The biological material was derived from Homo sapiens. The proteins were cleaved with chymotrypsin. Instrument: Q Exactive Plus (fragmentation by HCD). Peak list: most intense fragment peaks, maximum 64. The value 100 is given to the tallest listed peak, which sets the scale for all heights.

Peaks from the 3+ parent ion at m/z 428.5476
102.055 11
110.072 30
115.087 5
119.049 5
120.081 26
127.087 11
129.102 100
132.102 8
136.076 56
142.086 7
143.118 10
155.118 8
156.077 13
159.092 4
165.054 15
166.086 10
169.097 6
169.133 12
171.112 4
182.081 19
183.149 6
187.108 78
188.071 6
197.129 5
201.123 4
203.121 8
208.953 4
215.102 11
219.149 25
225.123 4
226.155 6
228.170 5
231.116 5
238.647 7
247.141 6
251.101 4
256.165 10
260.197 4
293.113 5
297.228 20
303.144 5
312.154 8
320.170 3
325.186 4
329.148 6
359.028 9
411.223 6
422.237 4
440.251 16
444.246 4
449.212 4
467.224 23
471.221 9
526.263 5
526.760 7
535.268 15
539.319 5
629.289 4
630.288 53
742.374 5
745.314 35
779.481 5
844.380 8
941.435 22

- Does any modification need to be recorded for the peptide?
  Modifications to report: none.

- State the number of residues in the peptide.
  10 residues long.

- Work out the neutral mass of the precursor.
  1282.621 Da [(m/z − 1.00728) × 3].

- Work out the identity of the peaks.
  182.081 = y1 +Y | 467.224 = y3 +RE | 630.288 = y4 +Y | 745.314 = y5 +D | 844.380 = y6 +V | 941.435 = y7 +P | 471.221 = y7 2+ | 535.268 = y8 2+ +K | 215.102 = b2 +DV | 440.251 = b4 +KP | 539.319 = b5 +V | 293.113 = y2-H2O | 449.212 = y3-H2O | 526.263 = y8-H2O 2+ | 526.760 = y8-NH3 2+ | 325.186 = b3-H2O | 422.237 = b4-H2O | 187.108 = a2 | 169.133 = internal PV-CO | 197.129 = internal PV | 226.155 = internal KP | 228.170 = internal VK | 312.154 = internal PVD | 320.170 = internal YR | 102.055 = E immonium | 136.076 = Y immonium

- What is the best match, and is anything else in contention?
  DVKPVDYREY
ID confidence: high

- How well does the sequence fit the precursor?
  Referenced to the computed m/z of 428.5471, the error is +1.2 ppm.

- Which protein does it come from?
  Replication protein A 70 kDa DNA-binding subunit (RPA1, P27694), residues 593 to 602.

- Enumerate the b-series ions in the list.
  b2, b4 and b5.